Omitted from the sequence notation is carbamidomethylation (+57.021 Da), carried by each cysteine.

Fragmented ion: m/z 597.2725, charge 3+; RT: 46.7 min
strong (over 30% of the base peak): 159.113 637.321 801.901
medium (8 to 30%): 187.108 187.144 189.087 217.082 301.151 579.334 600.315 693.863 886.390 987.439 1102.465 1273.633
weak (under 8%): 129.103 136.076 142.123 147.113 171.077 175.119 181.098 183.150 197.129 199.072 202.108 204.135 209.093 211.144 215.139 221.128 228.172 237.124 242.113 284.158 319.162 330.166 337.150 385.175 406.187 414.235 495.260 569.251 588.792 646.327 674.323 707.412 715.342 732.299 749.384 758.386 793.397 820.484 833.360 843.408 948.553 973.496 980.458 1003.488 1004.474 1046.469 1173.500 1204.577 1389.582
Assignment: ITSVDTADT(-h2o)ATYYCAR
Confidence: 50%
Other contenders: ITSVDTADTAT(-h2o)YYCAR (25%); other (25%)
The doubt is over which residue is modified.
Observed mass: 1788.796 Da
What each peak is, taking the likeliest candidate: y(1)+ 175.119; y(3)+ 406.187; y(4)+ 569.251; y(6)+ 833.360; y(8)+ 987.439; y(9)+ 1102.465; y(10)+ 1173.500; y(12)+ 1389.582; b(2)+ 215.139; y(7)-H2O+ 886.390; b(2)-H2O+ 197.129; b(3)-H2O+ 284.158; a(2)+ 187.144; imm. Y 136.076

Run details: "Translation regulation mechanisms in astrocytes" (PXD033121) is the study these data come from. The sample analysed here came from Mus musculus. Proteins were proteolysed with trypsin. Acquisition: HCD on Q Exactive HF.